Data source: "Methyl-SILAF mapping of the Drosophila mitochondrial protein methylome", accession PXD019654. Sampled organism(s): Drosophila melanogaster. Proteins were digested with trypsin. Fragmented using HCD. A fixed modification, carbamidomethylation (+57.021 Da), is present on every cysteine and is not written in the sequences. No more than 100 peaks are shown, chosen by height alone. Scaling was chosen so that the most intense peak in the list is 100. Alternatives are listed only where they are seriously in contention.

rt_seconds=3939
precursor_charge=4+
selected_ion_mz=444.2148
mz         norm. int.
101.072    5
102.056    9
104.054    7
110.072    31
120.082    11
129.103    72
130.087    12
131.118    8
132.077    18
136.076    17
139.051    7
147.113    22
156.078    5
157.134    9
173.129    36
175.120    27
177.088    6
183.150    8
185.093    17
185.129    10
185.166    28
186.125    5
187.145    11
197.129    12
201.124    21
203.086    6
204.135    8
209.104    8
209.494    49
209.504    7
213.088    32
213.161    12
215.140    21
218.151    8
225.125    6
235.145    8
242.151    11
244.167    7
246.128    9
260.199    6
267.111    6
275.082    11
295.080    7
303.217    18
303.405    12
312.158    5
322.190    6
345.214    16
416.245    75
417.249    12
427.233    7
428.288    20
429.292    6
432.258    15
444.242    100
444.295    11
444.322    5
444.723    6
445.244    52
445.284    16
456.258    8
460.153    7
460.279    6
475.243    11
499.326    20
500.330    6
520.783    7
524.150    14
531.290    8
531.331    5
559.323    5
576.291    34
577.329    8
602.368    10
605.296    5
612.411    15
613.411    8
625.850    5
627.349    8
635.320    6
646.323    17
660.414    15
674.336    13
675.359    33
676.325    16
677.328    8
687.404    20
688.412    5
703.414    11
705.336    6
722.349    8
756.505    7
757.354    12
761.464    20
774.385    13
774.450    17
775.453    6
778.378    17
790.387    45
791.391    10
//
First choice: M[Oxidation]M[Oxidation]NDPLEHATGIEKR
Confidence: 90%
Formula: C72H120N22O26S2; Theoretical neutral mass: 1772.8186 Da; Explained intensity: 14%; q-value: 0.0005; Protein match: RH49324p (COX5B, Q86NN8); Location: 62-76; Taxon: Drosophila melanogaster; Stretches of unproven order: N3-D4, G11-I12
Peak labels: imm H (110.072), y1 (175.120), y2 (303.217), y7 (774.450), y3 (432.258), b4 (524.150), y6 (703.414), y5 (602.368), imm E (102.056), y10++ (577.329), y6+++ (235.145), y8++ (456.258), y9++ (520.783), imm M (104.054), b4-CH4SO (460.153), b2 (295.080), y7 M+1 (775.453), y11++ (625.850)